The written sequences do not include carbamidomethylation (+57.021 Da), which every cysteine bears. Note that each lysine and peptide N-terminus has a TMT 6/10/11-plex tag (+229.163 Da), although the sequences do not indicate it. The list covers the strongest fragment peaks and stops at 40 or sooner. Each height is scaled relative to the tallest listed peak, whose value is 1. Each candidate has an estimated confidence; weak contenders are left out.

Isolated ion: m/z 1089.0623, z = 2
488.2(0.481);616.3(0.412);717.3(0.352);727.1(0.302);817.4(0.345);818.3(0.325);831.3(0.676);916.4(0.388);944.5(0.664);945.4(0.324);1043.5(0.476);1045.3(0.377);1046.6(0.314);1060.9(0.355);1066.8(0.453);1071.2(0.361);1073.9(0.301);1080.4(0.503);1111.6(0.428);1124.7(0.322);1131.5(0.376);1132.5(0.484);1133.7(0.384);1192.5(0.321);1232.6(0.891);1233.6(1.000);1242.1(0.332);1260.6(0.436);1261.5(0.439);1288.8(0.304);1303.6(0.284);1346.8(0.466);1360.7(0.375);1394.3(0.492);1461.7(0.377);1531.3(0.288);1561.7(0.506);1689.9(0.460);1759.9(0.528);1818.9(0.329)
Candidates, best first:
* EEQSQITSQ[Deamidated]VTGQIGWR (confidence 60%)
* other (confidence 40%)
Precursor neutral mass: 2176.110 Da
Peak assignments: {"817.4": "y(7)", "916.4": "y(8)", "1132.5": "y(10)", "1233.6": "y(11)", "1346.8": "y(12)", "1561.7": "y(14)", "1689.9": "y(15)", "1818.9": "y(16)", "488.2": "b(2)", "616.3": "b(3)", "831.3": "b(5)", "944.5": "b(6)", "1261.5": "b(9)", "1360.7": "b(10)", "1461.7": "b(11)", "1759.9": "b(14)", "1045.3": "b(7) or y(9)", "1080.4": "p-H2O(2+)", "945.4": "b(6) 13C"}

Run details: Source organism: Homo sapiens. Peptides were generated by digestion with trypsin. The measurements used Orbitrap Fusion as the mass spectrometer and CID for fragmentation. The fragment scans are low resolution (about ±0.5 m/z).